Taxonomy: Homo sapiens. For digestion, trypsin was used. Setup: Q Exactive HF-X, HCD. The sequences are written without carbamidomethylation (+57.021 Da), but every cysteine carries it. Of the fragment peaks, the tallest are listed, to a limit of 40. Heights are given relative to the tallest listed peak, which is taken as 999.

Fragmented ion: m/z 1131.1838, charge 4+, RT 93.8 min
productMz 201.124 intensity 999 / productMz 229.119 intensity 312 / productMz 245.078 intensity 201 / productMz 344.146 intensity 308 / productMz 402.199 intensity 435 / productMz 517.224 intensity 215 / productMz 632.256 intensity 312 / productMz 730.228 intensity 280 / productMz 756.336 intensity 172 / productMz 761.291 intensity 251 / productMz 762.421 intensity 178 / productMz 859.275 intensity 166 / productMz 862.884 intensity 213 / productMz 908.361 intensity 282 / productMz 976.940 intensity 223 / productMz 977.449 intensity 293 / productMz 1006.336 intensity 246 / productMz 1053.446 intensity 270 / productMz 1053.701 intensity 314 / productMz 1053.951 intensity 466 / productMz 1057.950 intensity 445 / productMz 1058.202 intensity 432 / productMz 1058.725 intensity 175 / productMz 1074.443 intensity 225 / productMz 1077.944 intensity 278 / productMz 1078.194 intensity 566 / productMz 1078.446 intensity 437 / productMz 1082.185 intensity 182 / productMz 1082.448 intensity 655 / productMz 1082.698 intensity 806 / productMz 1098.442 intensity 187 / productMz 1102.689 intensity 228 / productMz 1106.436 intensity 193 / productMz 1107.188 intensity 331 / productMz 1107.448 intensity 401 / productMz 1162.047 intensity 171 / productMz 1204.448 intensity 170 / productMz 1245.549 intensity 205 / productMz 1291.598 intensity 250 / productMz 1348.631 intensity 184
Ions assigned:
mz,ion
730.228,y6
859.275,y7
1006.336,y8
229.119,b2
344.146,b3
1245.549,b11
756.336,b13++
862.884,b15++
976.940,b17++
1162.047,b20++
402.199,y4-H3PO4
517.224,y5-H3PO4
632.256,y6-H3PO4
761.291,y7-H3PO4
908.361,y8-H3PO4
201.124,a2
977.449,b17++ M+1
Proposed peptide: DLDEEGSEKELHENVLDKELEENDS(+79.97)ENS(+79.97)EFEDDGS(+79.97)EK
Confidence in the match: 80%
Precursor neutral mass: 4520.706 Da